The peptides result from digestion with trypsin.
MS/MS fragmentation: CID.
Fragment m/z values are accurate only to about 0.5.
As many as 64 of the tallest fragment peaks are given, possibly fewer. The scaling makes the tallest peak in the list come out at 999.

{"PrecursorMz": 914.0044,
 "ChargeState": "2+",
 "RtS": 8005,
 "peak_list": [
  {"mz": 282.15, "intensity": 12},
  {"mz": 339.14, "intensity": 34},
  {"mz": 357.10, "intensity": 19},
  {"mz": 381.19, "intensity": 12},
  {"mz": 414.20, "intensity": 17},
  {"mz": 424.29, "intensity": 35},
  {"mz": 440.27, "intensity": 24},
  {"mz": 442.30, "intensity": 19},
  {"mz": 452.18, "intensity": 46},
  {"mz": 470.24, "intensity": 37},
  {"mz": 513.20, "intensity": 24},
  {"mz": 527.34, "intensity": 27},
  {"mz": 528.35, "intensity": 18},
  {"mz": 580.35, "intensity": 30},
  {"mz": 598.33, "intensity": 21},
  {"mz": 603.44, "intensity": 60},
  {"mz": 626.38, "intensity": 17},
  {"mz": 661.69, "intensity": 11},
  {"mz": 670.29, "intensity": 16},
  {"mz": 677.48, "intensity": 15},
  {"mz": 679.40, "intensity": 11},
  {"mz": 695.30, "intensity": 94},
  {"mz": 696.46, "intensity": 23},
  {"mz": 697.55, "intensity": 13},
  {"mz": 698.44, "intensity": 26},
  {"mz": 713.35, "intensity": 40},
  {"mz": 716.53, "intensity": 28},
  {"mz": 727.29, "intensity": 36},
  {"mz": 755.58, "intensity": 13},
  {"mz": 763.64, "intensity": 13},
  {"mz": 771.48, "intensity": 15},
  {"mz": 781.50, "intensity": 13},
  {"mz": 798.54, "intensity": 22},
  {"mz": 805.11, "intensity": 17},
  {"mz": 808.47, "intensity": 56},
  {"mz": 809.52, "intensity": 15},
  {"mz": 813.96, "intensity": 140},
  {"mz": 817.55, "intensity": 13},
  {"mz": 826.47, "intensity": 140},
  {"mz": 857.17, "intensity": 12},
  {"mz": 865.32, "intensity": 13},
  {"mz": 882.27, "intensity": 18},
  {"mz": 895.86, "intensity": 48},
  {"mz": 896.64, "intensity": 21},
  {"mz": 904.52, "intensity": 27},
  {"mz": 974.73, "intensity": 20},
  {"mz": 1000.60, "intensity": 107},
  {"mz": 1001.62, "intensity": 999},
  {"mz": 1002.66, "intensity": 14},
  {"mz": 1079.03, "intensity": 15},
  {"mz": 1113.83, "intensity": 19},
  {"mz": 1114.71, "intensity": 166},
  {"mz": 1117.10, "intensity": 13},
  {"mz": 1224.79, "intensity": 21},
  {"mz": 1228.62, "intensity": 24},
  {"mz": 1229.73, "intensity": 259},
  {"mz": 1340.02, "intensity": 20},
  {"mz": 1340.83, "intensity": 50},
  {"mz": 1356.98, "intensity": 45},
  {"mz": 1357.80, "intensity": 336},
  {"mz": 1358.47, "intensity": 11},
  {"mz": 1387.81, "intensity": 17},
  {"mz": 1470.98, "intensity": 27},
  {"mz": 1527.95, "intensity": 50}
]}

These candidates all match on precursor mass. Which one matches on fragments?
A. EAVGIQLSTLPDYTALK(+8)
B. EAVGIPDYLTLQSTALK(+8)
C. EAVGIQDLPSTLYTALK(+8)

The answer is C. How many b and y ions does each candidate match? 16 for A, 11 for B and 21 for C.

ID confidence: 99%
Interpreted peaks: 339.14 [b(4)-H2O+]; 440.27 [y(4)+]; 452.18 [b(5)-H2O+]; 470.24 [b(5)+]; 580.35 [b(6)-H2O+]; 598.33 [b(6)+]; 603.44 [y(5)+]; 695.30 [b(7)-H2O+]; 698.44 [y(6)-H2O+]; 713.35 [b(7)+]; 716.53 [y(6)+]; 798.54 [a(8)+]; 808.47 [b(8)-H2O+]; 813.96 [y(15)++]; 817.55 [y(7)+]; 826.47 [b(8)+]; 904.52 [y(8)+]; 1001.62 [y(9)+]; 1002.66 [y(9)+ isotope]; 1114.71 [y(10)+]; 1224.79 [b(12)+]; 1229.73 [y(11)+]; 1340.83 [y(12)-NH3+]; 1357.80 [y(12)+]; 1527.95 [y(14)+]